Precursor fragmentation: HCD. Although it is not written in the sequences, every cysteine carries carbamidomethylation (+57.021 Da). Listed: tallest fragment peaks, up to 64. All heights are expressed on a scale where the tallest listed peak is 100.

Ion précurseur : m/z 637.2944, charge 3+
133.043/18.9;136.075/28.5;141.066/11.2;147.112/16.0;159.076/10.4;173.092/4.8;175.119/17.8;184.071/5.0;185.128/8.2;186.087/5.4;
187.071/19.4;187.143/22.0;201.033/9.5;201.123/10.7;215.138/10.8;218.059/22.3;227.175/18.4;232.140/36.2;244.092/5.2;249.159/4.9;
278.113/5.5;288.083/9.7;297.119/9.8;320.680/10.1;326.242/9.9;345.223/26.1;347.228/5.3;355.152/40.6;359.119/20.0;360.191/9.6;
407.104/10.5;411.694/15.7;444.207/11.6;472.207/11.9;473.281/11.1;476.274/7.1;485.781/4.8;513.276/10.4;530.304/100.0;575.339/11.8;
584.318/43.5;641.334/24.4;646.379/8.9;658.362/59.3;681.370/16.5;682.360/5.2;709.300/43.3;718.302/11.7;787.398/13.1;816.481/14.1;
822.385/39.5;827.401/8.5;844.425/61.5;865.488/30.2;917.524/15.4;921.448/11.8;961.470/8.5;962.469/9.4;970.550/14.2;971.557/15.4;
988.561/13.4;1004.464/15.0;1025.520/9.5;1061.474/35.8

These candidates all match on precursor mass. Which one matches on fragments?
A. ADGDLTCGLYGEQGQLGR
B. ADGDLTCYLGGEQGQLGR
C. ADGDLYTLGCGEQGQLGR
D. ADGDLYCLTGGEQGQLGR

ADGDLYTLGCGEQGQLGR, labeled C.

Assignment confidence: 99%
Fragment annotation: {"y5": 530.304, "y8": 844.425, "y6": 658.362, "y2": 232.140, "y10": 1061.474, "imm. Y": 136.075, "y3": 345.223, "y6-NH3": 641.334, "int GC": 218.059, "int TL-CO": 187.143, "b4": 359.119, "b2": 187.071, "imm. C(cam)": 133.043, "y1": 175.119, "y9": 1004.464, "y7": 787.398, "b5": 472.207, "b7-H2O": 718.302, "a5": 444.207, "y4": 473.281, "int TL": 215.138, "a2": 159.076, "y5-NH3": 513.276, "int DGD": 288.083, "y8-NH3": 827.401, "int QG": 186.087, "b3": 244.092}